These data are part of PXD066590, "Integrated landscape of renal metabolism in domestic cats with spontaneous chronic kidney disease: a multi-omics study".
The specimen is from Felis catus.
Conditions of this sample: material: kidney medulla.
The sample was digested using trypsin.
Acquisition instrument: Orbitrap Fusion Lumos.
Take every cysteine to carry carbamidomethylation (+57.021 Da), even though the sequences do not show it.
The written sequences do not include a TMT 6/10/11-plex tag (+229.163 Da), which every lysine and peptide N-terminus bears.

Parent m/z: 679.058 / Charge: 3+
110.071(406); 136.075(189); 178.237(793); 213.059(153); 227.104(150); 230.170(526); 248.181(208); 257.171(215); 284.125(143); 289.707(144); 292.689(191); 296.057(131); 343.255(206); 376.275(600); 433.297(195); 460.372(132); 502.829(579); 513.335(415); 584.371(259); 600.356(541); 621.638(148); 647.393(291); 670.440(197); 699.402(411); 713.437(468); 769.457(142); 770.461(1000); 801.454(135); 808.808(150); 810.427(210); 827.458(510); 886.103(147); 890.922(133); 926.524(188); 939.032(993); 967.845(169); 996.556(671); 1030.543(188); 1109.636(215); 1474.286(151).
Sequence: VEAALGPELVQDAHK, probability 99%
Mods: only the fixed ones; Formula: C85[13C]8H153N21[15N]2O27; Calculated mass: 2034.1515 Da; Intensity explained: 56%; Bond coverage: 10 of 14; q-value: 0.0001; Protein: glutathione transferase (LOC101092550, A0ABI7XWY5); Residues: 198-212; Order not fixed by the main ion series: V1-A4, P7-E8
Fragment ions:
- y1, 376.275
- y2, 513.335
- y2^2+, 257.171
- y3, 584.371
- y3^2+, 292.689
- y4, 699.402
- y5, 827.458
- y6, 926.524
- b4, 600.356
- b5, 713.437
- b6, 770.461
- b8, 996.556
- b9, 1109.636
- y5-NH3, 810.427
- PE internal, 227.104
- GPE internal, 284.125
- imm(H), 110.071
- whole tag, 230.170